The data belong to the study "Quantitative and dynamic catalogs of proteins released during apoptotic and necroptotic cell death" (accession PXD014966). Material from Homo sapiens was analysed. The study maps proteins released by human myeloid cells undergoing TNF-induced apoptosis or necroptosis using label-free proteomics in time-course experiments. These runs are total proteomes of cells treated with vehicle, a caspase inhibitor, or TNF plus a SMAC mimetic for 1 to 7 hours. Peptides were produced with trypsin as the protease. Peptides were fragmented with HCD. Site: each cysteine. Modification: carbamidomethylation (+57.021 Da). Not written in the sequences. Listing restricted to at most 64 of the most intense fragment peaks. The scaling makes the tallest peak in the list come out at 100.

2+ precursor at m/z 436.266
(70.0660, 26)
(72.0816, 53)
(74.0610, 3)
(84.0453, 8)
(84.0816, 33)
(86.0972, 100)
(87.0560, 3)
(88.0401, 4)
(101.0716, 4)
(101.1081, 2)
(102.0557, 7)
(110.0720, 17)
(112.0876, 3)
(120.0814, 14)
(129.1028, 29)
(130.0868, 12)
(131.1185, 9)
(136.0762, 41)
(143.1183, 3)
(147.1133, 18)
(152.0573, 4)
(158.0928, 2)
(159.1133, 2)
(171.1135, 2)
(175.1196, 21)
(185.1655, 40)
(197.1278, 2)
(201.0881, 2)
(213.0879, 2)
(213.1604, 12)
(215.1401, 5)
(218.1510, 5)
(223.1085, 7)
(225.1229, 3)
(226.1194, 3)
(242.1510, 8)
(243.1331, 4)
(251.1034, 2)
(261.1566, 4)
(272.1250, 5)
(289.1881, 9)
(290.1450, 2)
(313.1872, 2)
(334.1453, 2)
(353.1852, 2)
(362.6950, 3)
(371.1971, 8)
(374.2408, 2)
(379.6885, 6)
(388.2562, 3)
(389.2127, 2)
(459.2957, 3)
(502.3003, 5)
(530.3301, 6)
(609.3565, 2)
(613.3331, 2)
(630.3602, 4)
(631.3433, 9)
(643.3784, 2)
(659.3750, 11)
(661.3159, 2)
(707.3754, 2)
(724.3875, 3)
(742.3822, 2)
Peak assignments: 147.1133: y1 +K, 218.1510: y2 +A, 289.1881: y3 +A, 388.2562: y4 +V, 459.2957: y5 +A, 530.3301: y6 +A, 659.3750: y7 +E, 213.1604: b2 +VL, 129.1028: y1-H2O, 130.0868: y1-NH3, 185.1655: a2, 143.1183: internal AV-CO, 171.1135: internal AV, 201.0881: internal EA, 215.1401: internal LE-CO, 225.1229: internal LE-H2O, 242.1510: internal AAV, 243.1331: internal LE, 272.1250: internal EAA, 313.1872: internal AAVA, 371.1971: internal EAAV, 72.0816: immonium V, 84.0453: immonium E-H2O, 84.0816: immonium K-NH3, 86.0972: immonium L/I, 101.1081: immonium K, 102.0557: immonium E
Leading candidate: VLEAAVAAK
Chance of being right: 0.99
PTMs: none
Formula: C39H70N10O12
Backbone bonds with an ion: 7 of 8
Protein: Translation initiation factor eIF2B subunit alpha (EIF2B1, Q14232)
Protein positions: 137-145
Neutral mass: 870.517 Da
Order taken from the database: V1-L2